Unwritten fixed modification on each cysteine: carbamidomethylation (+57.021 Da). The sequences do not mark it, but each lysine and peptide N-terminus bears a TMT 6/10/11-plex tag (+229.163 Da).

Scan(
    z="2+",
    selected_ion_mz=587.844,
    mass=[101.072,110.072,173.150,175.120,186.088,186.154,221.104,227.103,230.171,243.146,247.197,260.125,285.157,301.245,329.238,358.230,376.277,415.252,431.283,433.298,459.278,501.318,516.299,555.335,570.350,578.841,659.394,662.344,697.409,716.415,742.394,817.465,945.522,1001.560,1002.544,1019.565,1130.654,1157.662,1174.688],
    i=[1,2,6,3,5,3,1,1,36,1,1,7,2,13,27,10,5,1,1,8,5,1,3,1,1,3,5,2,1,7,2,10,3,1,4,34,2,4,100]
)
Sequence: QTGPEGK (0.98)
Molecular formula: C45[13C]8H89N11[15N]2O16 | Calculated monoisotopic mass: 1173.6759 Da | Matched intensity: 60% | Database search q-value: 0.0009 | Source protein: Succinate--CoA ligase [ADP-forming] subunit beta (sucC, Q0KE75) | Location: 85-91 | Specificity: one end was not made by the enzyme
Peak identities: imm. Q at 101.072, tag ion at 230.171, b1 at 358.230, y1 at 376.277, a2 at 431.283, y2 at 433.298, b2 at 459.278, b3 at 516.299, p-H2O++ at 578.841, y4 at 659.394, y5 at 716.415, b5 at 742.394, y6 at 817.465, p at 1174.688

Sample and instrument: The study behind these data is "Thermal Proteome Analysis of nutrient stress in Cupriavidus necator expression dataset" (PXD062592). Species of origin: Cupriavidus necator H16. Experimental condition: strain: H16; material: cells. The enzyme used for digestion was trypsin. MS/MS acquired on Q Exactive. These are deconvoluted peaks, so an ion of higher charge, the precursor included, can appear at its 1+ m/z.